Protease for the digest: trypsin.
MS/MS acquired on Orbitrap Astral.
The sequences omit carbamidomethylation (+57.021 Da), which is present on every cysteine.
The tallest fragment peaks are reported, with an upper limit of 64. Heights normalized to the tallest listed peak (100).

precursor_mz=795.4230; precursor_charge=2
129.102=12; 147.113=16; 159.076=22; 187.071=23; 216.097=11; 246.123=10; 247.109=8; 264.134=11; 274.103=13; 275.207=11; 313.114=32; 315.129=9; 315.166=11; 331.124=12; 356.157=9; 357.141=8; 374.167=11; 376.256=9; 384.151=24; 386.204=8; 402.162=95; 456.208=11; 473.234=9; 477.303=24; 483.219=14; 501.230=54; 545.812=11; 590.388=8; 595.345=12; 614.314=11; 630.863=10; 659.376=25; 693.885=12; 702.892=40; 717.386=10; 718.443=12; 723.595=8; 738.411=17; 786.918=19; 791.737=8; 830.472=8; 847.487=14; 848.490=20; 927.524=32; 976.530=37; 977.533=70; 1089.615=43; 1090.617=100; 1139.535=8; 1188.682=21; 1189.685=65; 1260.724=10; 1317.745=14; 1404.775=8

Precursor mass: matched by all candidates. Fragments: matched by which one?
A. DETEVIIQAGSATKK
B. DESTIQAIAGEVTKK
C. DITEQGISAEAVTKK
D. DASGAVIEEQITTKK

D, namely DASGAVIEEQITTKK. How many b and y ions does each candidate match? 3 for A, 3 for B, 3 for C and 16 for D.

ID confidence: near certain
Annotation: 147.113 = y1, 275.207 = y2, 376.256 = y3, 477.303 = y4, 590.388 = y5, 718.443 = y6, 847.487 = y7, 976.530 = y8, 1089.615 = y9, 1188.682 = y10, 187.071 = b2, 274.103 = b3, 331.124 = b4, 402.162 = b5, 501.230 = b6, 614.314 = b7, 129.102 = y1-H2O, 313.114 = b4-H2O, 384.151 = b5-H2O, 483.219 = b6-H2O, 159.076 = a2, 374.167 = a5, 473.234 = a6, 216.097 = int. ASG, 315.166 = int. SGAV